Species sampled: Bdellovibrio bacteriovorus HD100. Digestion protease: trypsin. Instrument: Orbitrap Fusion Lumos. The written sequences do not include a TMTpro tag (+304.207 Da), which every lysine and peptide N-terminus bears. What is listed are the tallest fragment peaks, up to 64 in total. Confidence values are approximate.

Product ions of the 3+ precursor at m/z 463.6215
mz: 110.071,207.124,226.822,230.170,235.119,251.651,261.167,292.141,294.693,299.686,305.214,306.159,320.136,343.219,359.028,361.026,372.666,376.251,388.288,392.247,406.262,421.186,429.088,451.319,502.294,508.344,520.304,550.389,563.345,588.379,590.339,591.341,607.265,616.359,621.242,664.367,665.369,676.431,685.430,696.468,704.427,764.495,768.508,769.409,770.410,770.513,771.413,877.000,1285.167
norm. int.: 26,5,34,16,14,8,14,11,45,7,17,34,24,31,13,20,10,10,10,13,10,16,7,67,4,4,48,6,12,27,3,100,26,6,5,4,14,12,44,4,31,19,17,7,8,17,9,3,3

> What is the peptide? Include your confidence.
SQAIPHK
Probability: 98%
Other candidates: none

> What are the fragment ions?
| m/z | ion |
|---|---|
| 591.341 | b(3) |
| 451.319 | y(1) |
| 520.304 | b(2) |
| 294.693 | y(2)²⁺ |
| 685.430 | y(3) |
| 343.219 | y(3)²⁺ |
| 704.427 | b(4) |
| 588.379 | y(2) |
| 110.071 | imm. H |
| 305.214 | intact tag |
| 235.119 | PH internal |
| 392.247 | b(1) |
| 563.345 | a(3) |
| 676.431 | a(4) |
| 207.124 | PH-CO internal |
| 502.294 | b(2)-H2O |

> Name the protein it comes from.
Putative dehydrogenase (Bd3161, Q6MIJ5), residues 261 to 267.

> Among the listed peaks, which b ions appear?
b1, b2, b3 and b4.